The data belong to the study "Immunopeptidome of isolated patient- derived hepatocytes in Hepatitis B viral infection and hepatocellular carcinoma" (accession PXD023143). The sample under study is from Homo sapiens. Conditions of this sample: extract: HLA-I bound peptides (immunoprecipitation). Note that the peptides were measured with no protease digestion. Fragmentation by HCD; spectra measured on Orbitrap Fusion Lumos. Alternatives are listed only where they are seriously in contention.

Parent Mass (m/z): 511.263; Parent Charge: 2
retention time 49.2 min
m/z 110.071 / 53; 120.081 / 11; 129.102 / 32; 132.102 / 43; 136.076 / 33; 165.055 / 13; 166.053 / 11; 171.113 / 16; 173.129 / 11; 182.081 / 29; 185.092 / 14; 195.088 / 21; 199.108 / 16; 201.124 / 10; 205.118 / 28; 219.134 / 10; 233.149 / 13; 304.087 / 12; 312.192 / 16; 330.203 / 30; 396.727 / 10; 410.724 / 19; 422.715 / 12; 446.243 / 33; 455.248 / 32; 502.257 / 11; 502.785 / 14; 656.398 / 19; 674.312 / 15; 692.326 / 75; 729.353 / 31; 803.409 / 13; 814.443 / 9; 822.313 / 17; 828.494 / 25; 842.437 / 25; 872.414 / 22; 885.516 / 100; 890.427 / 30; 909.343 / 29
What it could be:
  KAFESEPTL | highly likely
Modified residues: none
Chemical formula: C46H72N10O16
Explained intensity: 28%
Bond coverage: 3 of 8
From protein: Mitogen-activated protein kinase kinase kinase 5 (MAP3K5, Q99683)
Position in protein: 421-429
Measured neutral mass: 1020.511 Da
Order taken from the database: K1-E6
Fragment ions:
120.081 → imm F
132.102 → y1
233.149 → y2
312.192 → y3-H2O
330.203 → y3
502.257 → precursor-H2O 2+
674.312 → b6-H2O
692.326 → b6
872.414 → b8-H2O
890.427 → b8